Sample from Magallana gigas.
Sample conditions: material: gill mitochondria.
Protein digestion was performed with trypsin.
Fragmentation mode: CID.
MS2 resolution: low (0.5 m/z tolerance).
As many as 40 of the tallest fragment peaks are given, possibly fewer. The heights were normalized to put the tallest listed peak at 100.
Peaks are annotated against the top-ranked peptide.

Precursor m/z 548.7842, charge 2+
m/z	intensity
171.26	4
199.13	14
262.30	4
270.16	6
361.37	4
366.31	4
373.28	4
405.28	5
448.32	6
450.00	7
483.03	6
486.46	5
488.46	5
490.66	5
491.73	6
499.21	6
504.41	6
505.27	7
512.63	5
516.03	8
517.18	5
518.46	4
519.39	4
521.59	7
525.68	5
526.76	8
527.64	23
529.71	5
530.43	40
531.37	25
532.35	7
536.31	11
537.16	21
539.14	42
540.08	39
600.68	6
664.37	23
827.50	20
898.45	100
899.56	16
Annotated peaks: a(2) at 171.26 | b(2) at 199.13 | y(2) at 262.30 | b(3) at 270.16 | y(3) at 361.37 | a(4) at 405.28 | y(4) at 448.32 | y(6) at 664.37 | y(7) at 827.50 | y(8) at 898.45 | y(8) 13C at 899.56
Assignment: VVAYDTSVSR
How sure: 99%
Formula: C47H77N13O17
Bonds covered: 6 of 9
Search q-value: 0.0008
Order taken from the database: D5-T6, S9-R10